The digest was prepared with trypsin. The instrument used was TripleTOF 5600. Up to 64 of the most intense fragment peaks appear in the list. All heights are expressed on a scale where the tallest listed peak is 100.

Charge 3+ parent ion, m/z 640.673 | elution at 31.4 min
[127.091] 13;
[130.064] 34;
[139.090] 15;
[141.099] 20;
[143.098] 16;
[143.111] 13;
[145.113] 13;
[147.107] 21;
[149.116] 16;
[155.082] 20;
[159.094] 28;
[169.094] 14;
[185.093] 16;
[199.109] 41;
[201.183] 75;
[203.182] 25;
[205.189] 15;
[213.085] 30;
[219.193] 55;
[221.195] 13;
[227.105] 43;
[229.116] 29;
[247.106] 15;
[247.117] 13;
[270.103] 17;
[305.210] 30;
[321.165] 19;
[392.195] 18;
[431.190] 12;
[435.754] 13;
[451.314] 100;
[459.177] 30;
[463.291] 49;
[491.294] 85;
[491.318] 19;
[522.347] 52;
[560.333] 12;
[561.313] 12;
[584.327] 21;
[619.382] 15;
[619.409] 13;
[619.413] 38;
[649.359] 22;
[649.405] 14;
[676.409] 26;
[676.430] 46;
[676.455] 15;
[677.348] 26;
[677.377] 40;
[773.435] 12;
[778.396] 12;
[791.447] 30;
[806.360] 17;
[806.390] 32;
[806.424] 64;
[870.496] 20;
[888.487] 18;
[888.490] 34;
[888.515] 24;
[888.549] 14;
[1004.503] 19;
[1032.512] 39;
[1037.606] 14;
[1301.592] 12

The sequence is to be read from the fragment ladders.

The 3+ precursor at m/z 640.673 corresponds to a neutral mass of 1918.997 Da.

y series read C-terminus first; origin at water plus a proton (19.018):
y1 451.314: +432.296 = K(+304.21)
y2 522.347: +71.033 = A
y3 619.409: +97.062 = P
y4 676.430: +57.021 = G
y5 791.447: +115.017 = D
y6 888.515: +97.068 = P
From the last y ion to the whole peptide (MH+): 1031.49 = unidentified residues

From the N-terminus, the b series, with one proton (1.007) as its origin:
b1 491.294: +490.287 = W with the terminal +304.21
b2 677.377: +186.083 = W
b3 806.424: +129.047 = E
b5 1032.512: +226.088 = maybe E + P; order not shown

Reading, N- to C-terminus: [+304.2054]-WWE[226.088 Da]PDGPAK[+304.2054] (unresolved stretches are given as masses).

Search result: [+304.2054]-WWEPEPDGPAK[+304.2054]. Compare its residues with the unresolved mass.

- PE: calculated 226.095, observed 226.088
Calculated mass 1919.004 Da; observed 1918.997 Da.

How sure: 0.99
Matched peaks:
* 451.314 = y(1)
* 491.294 = b(1)
* 806.424 = b(3)
* 522.347 = y(2)
* 463.291 = a(1)
* 676.430 = y(4)
* 677.377 = b(2)
* 1032.512 = b(5)
* 791.447 = y(5)
* 305.210 = intact tag
* 159.094 = immonium W
* 888.515 = y(6)
* 649.359 = a(2)
* 870.496 = y(6)-H2O
* 1004.503 = a(5)
* 619.409 = y(3)
* 435.754 = y(6)-H2O^2
* 1301.592 = b(8)
* 773.435 = y(5)-H2O
* 778.396 = a(3)